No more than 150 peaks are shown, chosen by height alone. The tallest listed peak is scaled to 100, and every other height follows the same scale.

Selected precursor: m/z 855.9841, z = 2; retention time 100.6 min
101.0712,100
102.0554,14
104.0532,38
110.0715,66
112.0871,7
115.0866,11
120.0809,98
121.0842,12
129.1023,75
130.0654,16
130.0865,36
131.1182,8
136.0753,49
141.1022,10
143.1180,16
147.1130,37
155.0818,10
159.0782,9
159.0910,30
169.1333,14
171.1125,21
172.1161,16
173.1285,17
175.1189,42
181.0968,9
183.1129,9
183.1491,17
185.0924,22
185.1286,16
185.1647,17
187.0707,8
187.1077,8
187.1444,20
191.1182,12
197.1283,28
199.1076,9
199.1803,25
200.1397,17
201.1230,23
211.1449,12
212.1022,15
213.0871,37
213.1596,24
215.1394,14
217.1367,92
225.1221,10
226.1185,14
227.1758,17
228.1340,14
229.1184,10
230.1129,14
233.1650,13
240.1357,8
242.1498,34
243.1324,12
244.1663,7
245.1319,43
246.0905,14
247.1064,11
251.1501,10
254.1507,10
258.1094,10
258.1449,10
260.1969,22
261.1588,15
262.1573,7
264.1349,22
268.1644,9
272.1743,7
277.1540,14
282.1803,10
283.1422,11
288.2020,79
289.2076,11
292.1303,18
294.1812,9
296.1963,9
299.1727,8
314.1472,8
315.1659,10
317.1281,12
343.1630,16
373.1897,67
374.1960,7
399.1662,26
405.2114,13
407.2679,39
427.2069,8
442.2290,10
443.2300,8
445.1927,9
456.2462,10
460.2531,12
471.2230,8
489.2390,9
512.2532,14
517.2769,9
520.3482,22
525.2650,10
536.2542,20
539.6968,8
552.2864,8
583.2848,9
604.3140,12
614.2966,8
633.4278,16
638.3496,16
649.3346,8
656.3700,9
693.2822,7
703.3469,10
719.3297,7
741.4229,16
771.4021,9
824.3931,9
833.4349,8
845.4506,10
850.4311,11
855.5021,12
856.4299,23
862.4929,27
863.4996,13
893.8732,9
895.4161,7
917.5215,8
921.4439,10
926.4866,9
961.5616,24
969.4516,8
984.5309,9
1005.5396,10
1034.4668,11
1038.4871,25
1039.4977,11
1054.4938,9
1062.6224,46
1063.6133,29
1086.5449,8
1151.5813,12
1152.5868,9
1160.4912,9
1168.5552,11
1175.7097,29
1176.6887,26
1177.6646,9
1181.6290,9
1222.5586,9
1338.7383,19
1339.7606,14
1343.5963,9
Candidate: MLQYLTVNDLLFLK
Confidence: confident
Modified residues: none | Formula: C81H131N17O21S | Calculated mass: 1709.9426 Da | Cleavages seen: 11 of 13 | From protein: Liprin-beta-2 (PPFIBP2, Q8ND30) | Protein's organism: Homo sapiens | Order taken from the database: M1-L2, N8-D9
Identified fragments: 101.0712 is immonium Q | 104.0532 is immonium M | 120.0809 is immonium F | 121.0842 is immonium F iso1 | 129.1023 is y1-H2O | 130.0865 is y1-NH3 | 136.0753 is immonium Y | 147.1130 is y1 | 217.1367 is a2 | 245.1319 is b2 | 260.1969 is y2 | 315.1659 is int. TVN | 343.1630 is int. NDL | 373.1897 is b3 | 374.1960 is b3 iso1 | 405.2114 is int. LQY | 407.2679 is y3 | 442.2290 is int. VNDL | 456.2462 is int. NDLL | 520.3482 is y4 | 536.2542 is b4 | 633.4278 is y5 | 649.3346 is b5 | 862.4929 is y7 | 863.4996 is y7 iso1 | 961.5616 is y8 | 1062.6224 is y9 | 1175.7097 is y10

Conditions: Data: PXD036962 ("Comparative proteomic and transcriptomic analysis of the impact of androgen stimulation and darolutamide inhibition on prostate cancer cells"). In terms of species, the sample is from Homo sapiens. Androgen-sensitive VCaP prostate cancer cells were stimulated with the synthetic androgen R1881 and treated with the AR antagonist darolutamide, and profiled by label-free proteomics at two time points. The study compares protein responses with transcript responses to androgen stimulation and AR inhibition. Experimental condition: strain: VCaP; material: prostate cancer cell line. Peptides were produced with trypsin as the protease. Data were collected with HCD fragmentation on Q Exactive Plus.